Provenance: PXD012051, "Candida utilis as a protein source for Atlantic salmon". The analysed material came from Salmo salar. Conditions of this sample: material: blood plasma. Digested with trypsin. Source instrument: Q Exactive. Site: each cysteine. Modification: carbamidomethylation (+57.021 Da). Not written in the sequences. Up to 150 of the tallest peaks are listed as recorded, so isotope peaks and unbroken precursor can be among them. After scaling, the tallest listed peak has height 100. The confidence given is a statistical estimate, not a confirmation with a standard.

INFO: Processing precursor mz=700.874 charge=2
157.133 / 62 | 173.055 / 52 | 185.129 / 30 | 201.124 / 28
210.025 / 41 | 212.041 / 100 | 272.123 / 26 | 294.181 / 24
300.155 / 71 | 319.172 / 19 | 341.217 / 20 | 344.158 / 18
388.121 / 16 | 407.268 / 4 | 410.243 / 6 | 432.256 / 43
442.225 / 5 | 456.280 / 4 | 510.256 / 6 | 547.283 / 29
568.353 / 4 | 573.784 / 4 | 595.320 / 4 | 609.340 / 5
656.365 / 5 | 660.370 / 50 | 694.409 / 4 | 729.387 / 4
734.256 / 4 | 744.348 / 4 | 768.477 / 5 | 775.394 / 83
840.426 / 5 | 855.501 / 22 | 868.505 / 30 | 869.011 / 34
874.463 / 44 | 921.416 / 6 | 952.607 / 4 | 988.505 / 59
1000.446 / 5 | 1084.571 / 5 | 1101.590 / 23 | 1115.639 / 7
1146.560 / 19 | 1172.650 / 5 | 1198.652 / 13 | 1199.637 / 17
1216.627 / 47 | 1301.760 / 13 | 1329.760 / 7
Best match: AIDLNVDIDISGR - almost certain, 99%
Modified residues: none
Chemical formula: C59H101N17O22
Intensity explained: 52%
Bonds covered: 9 of 12
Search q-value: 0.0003
Source protein: Complement C3 isoform X1 (LOC106564830, A0A1S3L7F1)
Protein positions: 1280-1292
Assignments:
157.133 a2
185.129 b2
201.124 internal IS
300.155 b3
319.172 y3
432.256 y4
510.256 b5-NH3
547.283 y5
660.370 y6
775.394 y7
874.463 y8
988.505 y9
1084.571 y10-NH3
1101.590 y10
1216.627 y11